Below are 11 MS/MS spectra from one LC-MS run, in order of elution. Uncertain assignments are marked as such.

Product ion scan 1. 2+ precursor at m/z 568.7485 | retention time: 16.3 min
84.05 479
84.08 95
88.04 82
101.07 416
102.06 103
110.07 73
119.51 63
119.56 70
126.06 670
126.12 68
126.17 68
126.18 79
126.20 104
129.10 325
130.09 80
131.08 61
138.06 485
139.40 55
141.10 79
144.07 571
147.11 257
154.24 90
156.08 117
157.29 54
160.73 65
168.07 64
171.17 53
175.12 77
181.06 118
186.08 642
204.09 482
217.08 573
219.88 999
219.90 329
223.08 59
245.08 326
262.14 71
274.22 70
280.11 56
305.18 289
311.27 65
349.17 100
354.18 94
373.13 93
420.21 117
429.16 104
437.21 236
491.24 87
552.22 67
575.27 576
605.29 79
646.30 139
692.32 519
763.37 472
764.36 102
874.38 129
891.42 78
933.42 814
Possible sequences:
1) DEQASNADSAK picked at isotope +1 (prob. 99%)
Modified residues: none
Backbone bonds with an ion: 8 of 10
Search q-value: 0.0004
Protein: Delta-aminolevulinic acid dehydratase (Pbgs, Q9VTV9)
Explained peaks: 147.11 is y1 | 305.18 is y3 | 420.21 is y4 | 491.24 is y5 | 605.29 is y6 | 692.32 is y7 | 763.37 is y8 | 891.42 is y9 | 245.08 is b2 | 373.13 is b3 | 129.10 is y1-H2O | 130.09 is y1-NH3 | 874.38 is y9-NH3 | 437.21 is y9-H2O²⁺ | 88.04 is a1 | 217.08 is a2 | 84.05 is imm E-H2O | 84.08 is imm K-NH3 | 101.07 is imm Q | 102.06 is imm E

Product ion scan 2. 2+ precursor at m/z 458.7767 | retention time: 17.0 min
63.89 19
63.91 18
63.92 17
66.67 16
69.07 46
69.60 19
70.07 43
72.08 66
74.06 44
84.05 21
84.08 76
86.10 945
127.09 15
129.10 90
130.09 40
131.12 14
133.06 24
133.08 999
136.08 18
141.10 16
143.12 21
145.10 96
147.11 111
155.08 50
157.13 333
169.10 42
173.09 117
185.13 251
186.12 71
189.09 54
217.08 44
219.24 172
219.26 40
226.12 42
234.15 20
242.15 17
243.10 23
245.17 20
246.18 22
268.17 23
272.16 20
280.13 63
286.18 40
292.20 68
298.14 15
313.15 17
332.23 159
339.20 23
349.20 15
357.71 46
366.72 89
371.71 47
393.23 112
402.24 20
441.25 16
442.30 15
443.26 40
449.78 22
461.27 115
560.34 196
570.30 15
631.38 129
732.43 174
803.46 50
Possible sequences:
1) IATAVEK(+57.02)K (prob. 75%)
2) something else (prob. 25%)
Explained peaks: 147.11 is y1 | 332.23 is y2 | 461.27 is y3 | 560.34 is y4 | 631.38 is y5 | 732.43 is y6 | 366.72 is y6²⁺ | 803.46 is y7 | 402.24 is y7²⁺ | 185.13 is b2 | 286.18 is b3 | 129.10 is y1-H2O | 130.09 is y1-NH3 | 443.26 is y3-H2O | 272.16 is y4-NH3²⁺ | 357.71 is y6-H2O²⁺ | 393.23 is y7-H2O²⁺ | 268.17 is b3-H2O | 339.20 is b4-H2O | 157.13 is a2 | 449.78 is precursor-H2O²⁺ | 145.10 is int. AT-CO | 155.08 is int. AT-H2O | 173.09 is int. AT | 72.08 is imm V | 74.06 is imm T | 84.05 is imm E-H2O | 84.08 is imm K-NH3 | 86.10 is imm L/I

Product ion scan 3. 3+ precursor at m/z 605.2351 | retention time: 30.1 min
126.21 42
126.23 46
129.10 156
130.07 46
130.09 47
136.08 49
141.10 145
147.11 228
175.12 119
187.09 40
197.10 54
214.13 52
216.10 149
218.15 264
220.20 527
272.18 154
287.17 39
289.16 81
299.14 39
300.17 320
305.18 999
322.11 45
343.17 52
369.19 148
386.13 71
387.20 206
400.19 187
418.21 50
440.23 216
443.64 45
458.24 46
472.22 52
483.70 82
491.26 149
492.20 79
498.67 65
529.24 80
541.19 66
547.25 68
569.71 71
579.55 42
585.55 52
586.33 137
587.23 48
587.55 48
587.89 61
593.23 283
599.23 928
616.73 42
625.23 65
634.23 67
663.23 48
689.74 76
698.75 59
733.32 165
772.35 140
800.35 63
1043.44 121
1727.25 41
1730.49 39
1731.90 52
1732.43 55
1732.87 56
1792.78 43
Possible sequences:
1) GREEQAEQDGEEEGGR with a calcium ion in place of two protons (+37.947 Da) (unlocalised) (prob. 90%)
Explained peaks: 175.12 is y1 | 289.16 is y3 | 418.21 is y4 | 547.25 is y5 | 733.32 is y7 | 443.64 is y8²⁺ | 214.13 is b2 | 343.17 is b3 | 472.22 is b4 | 800.35 is b7 | 541.19 is b9²⁺ | 569.71 is b10²⁺ | 634.23 is b11²⁺ | 698.75 is b12²⁺ | 400.19 is y4-H2O | 529.24 is y5-H2O | 498.67 is y9-H2O²⁺ | 663.23 is y12-NH3²⁺ | 197.10 is b2-NH3 | 625.23 is b11-H2O²⁺ | 689.74 is b12-H2O²⁺ | 599.23 is precursor-H2O³⁺

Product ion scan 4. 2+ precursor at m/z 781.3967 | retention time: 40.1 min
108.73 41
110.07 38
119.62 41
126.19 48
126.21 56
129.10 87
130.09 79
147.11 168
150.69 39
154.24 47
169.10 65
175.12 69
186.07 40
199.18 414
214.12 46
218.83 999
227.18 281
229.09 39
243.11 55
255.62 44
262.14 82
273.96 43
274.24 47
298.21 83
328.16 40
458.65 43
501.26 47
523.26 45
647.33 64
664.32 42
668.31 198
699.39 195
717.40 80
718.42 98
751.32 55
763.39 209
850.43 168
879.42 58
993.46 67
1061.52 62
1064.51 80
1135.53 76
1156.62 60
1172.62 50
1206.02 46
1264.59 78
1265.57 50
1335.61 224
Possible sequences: not identified

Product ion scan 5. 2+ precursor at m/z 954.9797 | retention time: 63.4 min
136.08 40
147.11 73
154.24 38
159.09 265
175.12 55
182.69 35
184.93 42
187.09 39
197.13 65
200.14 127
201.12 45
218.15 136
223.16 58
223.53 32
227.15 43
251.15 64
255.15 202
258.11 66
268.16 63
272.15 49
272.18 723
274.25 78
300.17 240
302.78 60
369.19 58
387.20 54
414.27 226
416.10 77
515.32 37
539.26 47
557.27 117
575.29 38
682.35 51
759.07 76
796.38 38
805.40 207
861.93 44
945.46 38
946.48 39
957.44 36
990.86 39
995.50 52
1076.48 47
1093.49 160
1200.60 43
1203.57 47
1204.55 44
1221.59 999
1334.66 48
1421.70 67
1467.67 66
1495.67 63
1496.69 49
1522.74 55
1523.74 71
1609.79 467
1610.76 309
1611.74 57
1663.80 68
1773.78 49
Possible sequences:
1) WISTSIPESAWNTPVAK with a sodium ion in place of a proton (+21.982 Da) (unlocalised) (prob. 90%)
Explained peaks: 147.11 is y1 | 218.15 is y2 | 414.27 is y4 | 515.32 is y5 | 1221.59 is y11 | 1334.66 is y12 | 1421.70 is y13 | 1522.74 is y14 | 1609.79 is y15 | 805.40 is y15²⁺ | 861.93 is y16²⁺ | 300.17 is b2 | 387.20 is b3 | 575.29 is b5 | 1495.67 is b13 | 201.12 is y2-NH3 | 1203.57 is y11-H2O | 1204.55 is y11-NH3 | 796.38 is y15-H2O²⁺ | 369.19 is b3-H2O | 557.27 is b5-H2O | 272.18 is a2 | 197.13 is int. PV | 268.16 is int. PVA | 159.09 is imm W | 1523.74 is y14+i

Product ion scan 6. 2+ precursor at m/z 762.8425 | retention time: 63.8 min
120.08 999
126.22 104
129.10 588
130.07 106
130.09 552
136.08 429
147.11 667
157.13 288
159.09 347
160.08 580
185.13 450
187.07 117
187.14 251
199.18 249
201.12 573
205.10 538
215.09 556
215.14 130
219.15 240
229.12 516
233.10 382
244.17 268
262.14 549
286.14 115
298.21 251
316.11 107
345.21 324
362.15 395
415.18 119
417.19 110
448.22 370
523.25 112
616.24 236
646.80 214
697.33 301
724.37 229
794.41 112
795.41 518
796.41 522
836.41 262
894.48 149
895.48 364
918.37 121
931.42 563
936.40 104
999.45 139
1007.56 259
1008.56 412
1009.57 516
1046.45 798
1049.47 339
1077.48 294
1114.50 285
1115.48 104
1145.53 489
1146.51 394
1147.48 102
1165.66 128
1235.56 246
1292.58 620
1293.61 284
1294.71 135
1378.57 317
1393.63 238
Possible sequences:
1) MTFVDGQYIWDK and a sodium ion in place of a proton (+21.982 Da), position not fixed by the fragments (prob. 90%)
Protein: Larval serum protein 1 gamma chain (Lsp1gamma, P11997)
Explained peaks: 147.11 is y1 | 262.14 is y2 | 448.22 is y3 | 724.37 is y5 | 1046.45 is y8 | 1145.53 is y9 | 1292.58 is y10 | 646.80 is y10²⁺ | 1393.63 is y11 | 697.33 is y11²⁺ | 233.10 is b2 | 616.24 is b5 | 1077.48 is b9 | 1378.57 is b11 | 129.10 is y1-H2O | 130.09 is y1-NH3 | 215.09 is b2-H2O | 362.15 is b3-H2O | 205.10 is a2 | 1049.47 is a9 | 120.08 is imm F | 136.08 is imm Y | 159.09 is imm W

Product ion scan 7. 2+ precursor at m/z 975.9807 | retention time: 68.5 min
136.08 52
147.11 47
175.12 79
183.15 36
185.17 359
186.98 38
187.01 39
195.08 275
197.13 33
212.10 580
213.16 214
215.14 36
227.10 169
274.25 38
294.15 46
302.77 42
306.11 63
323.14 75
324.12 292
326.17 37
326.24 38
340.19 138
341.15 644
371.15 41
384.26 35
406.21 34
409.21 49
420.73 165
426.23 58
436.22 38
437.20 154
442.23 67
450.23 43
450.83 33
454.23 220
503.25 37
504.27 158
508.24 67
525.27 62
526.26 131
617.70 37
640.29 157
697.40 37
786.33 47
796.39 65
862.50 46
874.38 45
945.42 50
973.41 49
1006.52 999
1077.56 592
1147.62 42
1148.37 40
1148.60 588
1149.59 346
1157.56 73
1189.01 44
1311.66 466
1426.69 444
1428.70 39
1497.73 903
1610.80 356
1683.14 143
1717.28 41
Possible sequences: unknown

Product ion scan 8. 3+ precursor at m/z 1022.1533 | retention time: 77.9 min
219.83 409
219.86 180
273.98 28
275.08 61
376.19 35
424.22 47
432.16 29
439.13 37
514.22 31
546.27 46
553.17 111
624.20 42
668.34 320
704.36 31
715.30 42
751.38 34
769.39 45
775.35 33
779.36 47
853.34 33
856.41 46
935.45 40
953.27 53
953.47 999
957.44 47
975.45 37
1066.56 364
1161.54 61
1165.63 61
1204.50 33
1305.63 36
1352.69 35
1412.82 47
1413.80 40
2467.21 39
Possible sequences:
1) FANNVDAGSVWINC(+57.02)YDAVLPSTPFGGYK picked at isotope +2 (prob. 85%)
2) something else (prob. 15%)
Modified residues: carbamidomethylation on C14
Backbone bonds with an ion: 9 of 27
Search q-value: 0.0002
Explained peaks: 424.22 is y4 | 668.34 is y6 | 769.39 is y7 | 953.47 is y9 | 1066.56 is y10 | 1165.63 is y11 | 546.27 is b5 | 975.45 is b10 | 1161.54 is b11 | 751.38 is y7-H2O | 376.19 is y7-H2O²⁺ | 715.30 is b7-NH3 | 957.44 is b10-H2O | 275.08 is int. NC(+57.02) | 439.13 is int. C(+57.02)YD | 553.17 is int. NC(+57.02)YD

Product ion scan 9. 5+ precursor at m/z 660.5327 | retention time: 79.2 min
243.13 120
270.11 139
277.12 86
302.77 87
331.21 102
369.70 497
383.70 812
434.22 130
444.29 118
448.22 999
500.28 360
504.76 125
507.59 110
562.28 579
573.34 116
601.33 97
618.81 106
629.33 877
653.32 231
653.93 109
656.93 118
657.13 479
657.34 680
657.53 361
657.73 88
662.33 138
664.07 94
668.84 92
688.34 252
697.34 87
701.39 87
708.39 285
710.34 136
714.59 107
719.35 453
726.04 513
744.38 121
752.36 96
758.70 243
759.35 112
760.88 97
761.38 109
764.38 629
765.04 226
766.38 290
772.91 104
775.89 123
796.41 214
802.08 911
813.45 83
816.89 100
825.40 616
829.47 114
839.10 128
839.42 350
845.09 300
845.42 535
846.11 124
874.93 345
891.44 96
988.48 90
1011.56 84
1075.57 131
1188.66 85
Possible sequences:
1) TRIEEHELDLSNLVEQQVQGIQQEIVGR with a calcium ion in place of two protons (+37.947 Da) (unlocalised) (prob. 90%)
Protein: Fat-body protein 1 (Fbp1, Q04691)
Explained peaks: 331.21 is y3 | 444.29 is y4 | 573.34 is y5 | 701.39 is y6 | 825.40 is y14²⁺ | 874.93 is y15²⁺ | 500.28 is b4 | 629.33 is b5 | 766.38 is b6 | 383.70 is b6²⁺ | 448.22 is b7²⁺ | 504.76 is b8²⁺ | 562.28 is b9²⁺ | 618.81 is b10²⁺ | 662.33 is b11²⁺ | 719.35 is b12²⁺ | 775.89 is b13²⁺ | 816.89 is y14-NH3²⁺ | 653.32 is b11-H2O²⁺ | 710.34 is b12-H2O²⁺ | 601.33 is a5 | 656.93 is precursor-H2O⁵⁺ | 657.13 is precursor-NH3⁵⁺ | 243.13 is int. IE | 657.34 is precursor-NH3⁵⁺+i

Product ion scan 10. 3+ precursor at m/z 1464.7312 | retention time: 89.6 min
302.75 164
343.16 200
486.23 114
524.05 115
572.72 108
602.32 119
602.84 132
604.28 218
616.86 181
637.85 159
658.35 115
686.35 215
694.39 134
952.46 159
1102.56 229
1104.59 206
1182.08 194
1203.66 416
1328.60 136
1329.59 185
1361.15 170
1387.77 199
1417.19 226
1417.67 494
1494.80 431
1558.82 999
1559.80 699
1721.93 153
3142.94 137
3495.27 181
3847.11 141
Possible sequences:
1) VRDDSLPLAHVAIAVEGC(+57.02)GWTDQDNIPLM(+15.99)VANTLVGAWDR picked at isotope +1 (prob. 80%)
2) VRDDSLPLAHVAIAVEGC(+57.02)GWTDQDN(+0.98)IPLM(+15.99)VANTLVGAWDR (prob. 5%)
3) something else (prob. 15%)
The extra dalton could be deamidation or an isotope peak.
Protein: Mitochondrial-processing peptidase subunit beta (UQCR-C1, Q9VFF0)
Explained peaks for the leading candidate: 604.28 is y5 | 1102.56 is y10 | 1558.82 is y14 | 1417.67 is y25²⁺ | 486.23 is b4 | 686.35 is b6 | 1104.59 is b10 | 1203.66 is b11 | 602.32 is b11²⁺ | 637.85 is b12²⁺ | 1387.77 is b13 | 694.39 is b13²⁺ | 1182.08 is b22²⁺ | 1417.19 is b26²⁺ | 343.16 is int. DNI

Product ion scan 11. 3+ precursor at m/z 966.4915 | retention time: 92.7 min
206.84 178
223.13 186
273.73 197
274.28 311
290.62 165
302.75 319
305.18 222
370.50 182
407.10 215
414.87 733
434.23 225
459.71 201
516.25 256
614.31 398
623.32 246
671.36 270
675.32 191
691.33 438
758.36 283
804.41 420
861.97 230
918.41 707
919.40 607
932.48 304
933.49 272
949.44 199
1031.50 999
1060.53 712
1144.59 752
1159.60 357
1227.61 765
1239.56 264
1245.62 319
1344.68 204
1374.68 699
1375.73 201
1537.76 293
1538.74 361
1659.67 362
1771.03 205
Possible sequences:
1) HYNFLQDLITLYSQVQQIQEESAK picked at isotope +2 (prob. 99%)
Modified residues: none
Backbone bonds with an ion: 14 of 23
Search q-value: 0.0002
Explained peaks: 305.18 is y3 | 434.23 is y4 | 691.33 is y6 | 804.41 is y7 | 932.48 is y8 | 1060.53 is y9 | 1159.60 is y10 | 1374.68 is y12 | 1537.76 is y13 | 675.32 is b5 | 918.41 is b7 | 459.71 is b7²⁺ | 1031.50 is b8 | 516.25 is b8²⁺ | 1144.59 is b9 | 1245.62 is b10 | 623.32 is b10²⁺ | 1227.61 is b10-H2O | 614.31 is b10-H2O²⁺ | 671.36 is b11-NH3²⁺

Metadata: This sample is of Drosophila melanogaster origin. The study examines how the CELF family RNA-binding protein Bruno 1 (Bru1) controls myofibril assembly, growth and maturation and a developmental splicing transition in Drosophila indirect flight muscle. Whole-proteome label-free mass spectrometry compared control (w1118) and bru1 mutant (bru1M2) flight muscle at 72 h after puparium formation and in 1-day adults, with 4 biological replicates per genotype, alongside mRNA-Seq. The sample: material: flight muscle. Proteins were cut into peptides with trypsin. Instrument: Q Exactive HF, HCD.